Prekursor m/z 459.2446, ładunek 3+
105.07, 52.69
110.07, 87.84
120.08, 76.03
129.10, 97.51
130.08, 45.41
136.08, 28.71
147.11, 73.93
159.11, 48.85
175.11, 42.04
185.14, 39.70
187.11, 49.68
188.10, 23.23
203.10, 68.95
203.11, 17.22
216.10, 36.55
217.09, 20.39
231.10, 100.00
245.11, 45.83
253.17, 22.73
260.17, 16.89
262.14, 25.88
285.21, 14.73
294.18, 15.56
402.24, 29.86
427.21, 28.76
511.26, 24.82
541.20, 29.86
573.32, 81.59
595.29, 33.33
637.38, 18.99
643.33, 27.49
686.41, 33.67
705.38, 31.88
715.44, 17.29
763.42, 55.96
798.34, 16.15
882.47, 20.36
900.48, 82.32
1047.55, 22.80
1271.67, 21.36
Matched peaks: {"110.07": "immonium H", "120.08": "immonium F", "147.11": "y1", "188.10": "a2", "216.10": "b2", "595.29": "b5-H2O", "763.42": "y7", "882.47": "y8-H2O", "900.48": "y8", "1047.55": "y9", "1271.67": "y11-NH3"}
First choice: SQIFHSSDLTIK (85%)
Modified residues: none | Formula: C61H98N16O20 | Precursor mass error: -1.7 ppm | Intensity explained: 33% | Cleavages seen: 5 of 11 | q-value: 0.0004 | Residues the ladder does not order: S1-Q2, S6-I11

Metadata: The enzyme used for digestion was trypsin.